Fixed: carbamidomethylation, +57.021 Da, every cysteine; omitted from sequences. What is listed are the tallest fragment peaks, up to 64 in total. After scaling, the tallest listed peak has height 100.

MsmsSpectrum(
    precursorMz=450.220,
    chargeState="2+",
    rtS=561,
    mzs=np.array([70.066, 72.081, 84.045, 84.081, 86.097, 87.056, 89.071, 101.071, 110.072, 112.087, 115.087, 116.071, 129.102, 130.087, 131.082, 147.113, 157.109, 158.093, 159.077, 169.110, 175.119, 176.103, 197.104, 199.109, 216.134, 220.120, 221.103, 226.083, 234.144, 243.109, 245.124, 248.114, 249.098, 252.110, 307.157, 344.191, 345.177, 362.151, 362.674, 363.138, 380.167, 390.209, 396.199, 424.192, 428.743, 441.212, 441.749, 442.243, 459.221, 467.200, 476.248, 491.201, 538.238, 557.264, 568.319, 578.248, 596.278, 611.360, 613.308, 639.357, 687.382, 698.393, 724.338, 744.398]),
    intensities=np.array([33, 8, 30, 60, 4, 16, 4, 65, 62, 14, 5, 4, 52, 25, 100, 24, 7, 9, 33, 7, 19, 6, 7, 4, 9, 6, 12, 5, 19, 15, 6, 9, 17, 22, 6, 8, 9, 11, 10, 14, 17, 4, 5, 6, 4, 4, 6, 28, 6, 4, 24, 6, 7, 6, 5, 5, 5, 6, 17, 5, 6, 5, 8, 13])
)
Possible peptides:
  SAQHNQSK	99%
Modifications: none; Molecular formula: C35H58N14O14; Cleavages seen: 6 of 7; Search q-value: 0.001; Specificity: one end was not made by the enzyme
Matched peaks: immonium Q-NH3 = 84.05 | immonium K-NH3 = 84.08 | immonium N = 87.06 | immonium Q = 101.07 | immonium H = 110.07 | y1-H2O = 129.10 | y1-NH3 = 130.09 | a2 = 131.08 | y1 = 147.11 | b2 = 159.08 | y2-H2O = 216.13 | y2 = 234.14 | y5²⁺ = 307.16 | y3-H2O = 344.19 | y3-NH3 = 345.18 | y6-NH3²⁺ = 362.67 | int(QHN) = 380.17 | a4 = 396.20 | b4 = 424.19 | prec-H2O²⁺ = 441.21 | y4-NH3 = 459.22 | int(HNQS) = 467.20 | y4 = 476.25 | b5 = 538.24 | y5-NH3 = 596.28 | y5 = 613.31 | y6-NH3 = 724.34

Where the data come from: Digestion was done with trypsin. Precursors were fragmented using HCD; instrument: Q Exactive HF.